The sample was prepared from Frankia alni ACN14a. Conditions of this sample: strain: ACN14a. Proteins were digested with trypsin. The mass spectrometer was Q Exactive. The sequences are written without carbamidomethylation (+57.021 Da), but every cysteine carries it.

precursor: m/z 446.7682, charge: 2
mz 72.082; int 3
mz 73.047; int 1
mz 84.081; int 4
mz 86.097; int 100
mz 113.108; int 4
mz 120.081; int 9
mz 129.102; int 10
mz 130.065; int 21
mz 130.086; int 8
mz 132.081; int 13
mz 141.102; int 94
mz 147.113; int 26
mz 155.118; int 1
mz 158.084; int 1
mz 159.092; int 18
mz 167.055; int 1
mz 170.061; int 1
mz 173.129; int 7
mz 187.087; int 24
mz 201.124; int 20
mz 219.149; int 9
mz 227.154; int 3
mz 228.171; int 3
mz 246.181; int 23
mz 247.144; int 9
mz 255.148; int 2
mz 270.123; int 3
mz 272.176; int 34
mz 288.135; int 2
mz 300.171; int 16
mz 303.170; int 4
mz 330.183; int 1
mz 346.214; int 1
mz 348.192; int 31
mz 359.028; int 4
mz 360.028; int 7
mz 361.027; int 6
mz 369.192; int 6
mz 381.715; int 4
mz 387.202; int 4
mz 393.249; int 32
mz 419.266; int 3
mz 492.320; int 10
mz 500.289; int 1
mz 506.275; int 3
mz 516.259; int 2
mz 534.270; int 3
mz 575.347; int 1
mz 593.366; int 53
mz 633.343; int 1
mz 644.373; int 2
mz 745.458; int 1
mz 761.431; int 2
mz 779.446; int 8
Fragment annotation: 147.11 (y1 +K); 246.18 (y2 +V); 393.25 (y3 +F); 492.32 (y4 +V); 593.37 (y5 +T); 779.45 (y6 +W); 300.17 (b2 +LW); 500.29 (b4 +TV); 129.10 (y1-H2O); 130.09 (y1-NH3); 228.17 (y2-H2O); 761.43 (y6-H2O); 381.72 (y6-NH3 2+); 272.18 (a2); 173.13 (int. TV-CO); 201.12 (int. TV); 219.15 (int. VF-CO); 247.14 (int. VF); 270.12 (int. WT-H2O); 288.14 (int. WT); 330.18 (int. TVF-H2O); 346.21 (int. VFV); 348.19 (int. TVF); 369.19 (int. WTV-H2O); 387.20 (int. WTV); 534.27 (int. WTVF); 72.08 (imm(V)); 84.08 (imm(K-NH3)); 86.10 (imm(L/I)); 120.08 (imm(F)); 159.09 (imm(W))
Call: LWTVFVK
Confidence: 99%
Modifications: none; Calculated mass: 891.5218 Da; Backbone bonds with an ion: 6 of 6; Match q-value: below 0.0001; Taxon: Frankia alni; Residues the ladder does not order: none